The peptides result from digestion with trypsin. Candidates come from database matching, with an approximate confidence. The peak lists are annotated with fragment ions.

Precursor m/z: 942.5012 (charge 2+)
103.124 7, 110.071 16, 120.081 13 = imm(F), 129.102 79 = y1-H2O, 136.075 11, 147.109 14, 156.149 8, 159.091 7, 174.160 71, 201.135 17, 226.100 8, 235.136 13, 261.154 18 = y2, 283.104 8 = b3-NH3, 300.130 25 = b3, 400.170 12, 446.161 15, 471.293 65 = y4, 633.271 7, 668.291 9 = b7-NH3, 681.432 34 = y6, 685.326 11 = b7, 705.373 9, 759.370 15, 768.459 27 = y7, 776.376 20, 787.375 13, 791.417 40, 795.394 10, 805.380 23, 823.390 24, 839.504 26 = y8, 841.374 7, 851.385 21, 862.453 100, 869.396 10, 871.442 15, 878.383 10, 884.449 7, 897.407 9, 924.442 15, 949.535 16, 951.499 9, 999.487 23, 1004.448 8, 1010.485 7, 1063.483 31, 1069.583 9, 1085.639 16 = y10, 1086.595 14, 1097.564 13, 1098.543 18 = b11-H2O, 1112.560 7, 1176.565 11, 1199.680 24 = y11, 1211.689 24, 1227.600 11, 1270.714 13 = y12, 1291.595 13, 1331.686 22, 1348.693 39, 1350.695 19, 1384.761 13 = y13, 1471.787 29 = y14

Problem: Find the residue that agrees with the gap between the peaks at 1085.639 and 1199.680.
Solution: For a gap of 114.041, the match is asparagine (N), with residue mass 114.043.

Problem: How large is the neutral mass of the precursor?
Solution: 1882.988 Da [(m/z − 1.00728) × 2].

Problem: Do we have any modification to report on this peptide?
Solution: The answer is no.

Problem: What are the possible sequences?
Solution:
#1 GNQLSNANFVASPLPINK, 0.99

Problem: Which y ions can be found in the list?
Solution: y2, y4, y6, y7, y8, y10, y11, y12, y13 and y14.

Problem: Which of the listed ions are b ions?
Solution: b3 and b7.

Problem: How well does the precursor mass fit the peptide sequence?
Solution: Taking 942.5023 as the calculated m/z, the error equals -1.2 ppm.

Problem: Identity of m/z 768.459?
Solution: m/z 768.459 is due to y7, that is, the last 7 residues (SPLPINK), charge 1+.